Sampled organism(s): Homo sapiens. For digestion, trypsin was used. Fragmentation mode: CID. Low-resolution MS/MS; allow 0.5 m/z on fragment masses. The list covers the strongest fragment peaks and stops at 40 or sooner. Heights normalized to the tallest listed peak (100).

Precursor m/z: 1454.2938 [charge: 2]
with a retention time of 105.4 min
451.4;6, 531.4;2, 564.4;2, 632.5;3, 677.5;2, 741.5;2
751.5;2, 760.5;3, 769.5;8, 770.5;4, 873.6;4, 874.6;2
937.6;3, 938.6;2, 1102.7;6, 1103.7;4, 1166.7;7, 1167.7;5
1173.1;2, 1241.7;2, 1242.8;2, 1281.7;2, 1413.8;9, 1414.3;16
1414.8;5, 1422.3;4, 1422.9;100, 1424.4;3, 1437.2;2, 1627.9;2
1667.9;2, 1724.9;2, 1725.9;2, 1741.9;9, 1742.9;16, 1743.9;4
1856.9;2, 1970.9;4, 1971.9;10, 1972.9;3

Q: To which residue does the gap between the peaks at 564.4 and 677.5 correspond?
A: The gap comes to 113.1. The residue that fits is leucine or isoleucine (L/I), residue mass 113.1.

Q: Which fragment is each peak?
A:
* 451.4 = y_1
* 531.4 = b_2
* 564.4 = y_2
* 632.5 = b_3
* 677.5 = y_3
* 741.5 = a_4
* 751.5 = b_4-H2O
* 769.5 = b_4
* 770.5 = b_4 iso1
* 937.6 = y_5
* 938.6 = y_5 iso1
* 1166.7 = y_7
* 1167.7 = y_7 iso1
* 1241.7 = b_8
* 1242.8 = b_8 iso1
* 1724.9 = b_13-NH3
* 1725.9 = b_13-NH3 iso1
* 1741.9 = b_13
* 1970.9 = b_15

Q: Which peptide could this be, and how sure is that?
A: {"[+304.2071]-IITHPNFNGNTLDNDIM[+15.9949]LIK[+304.2071]": "confident"}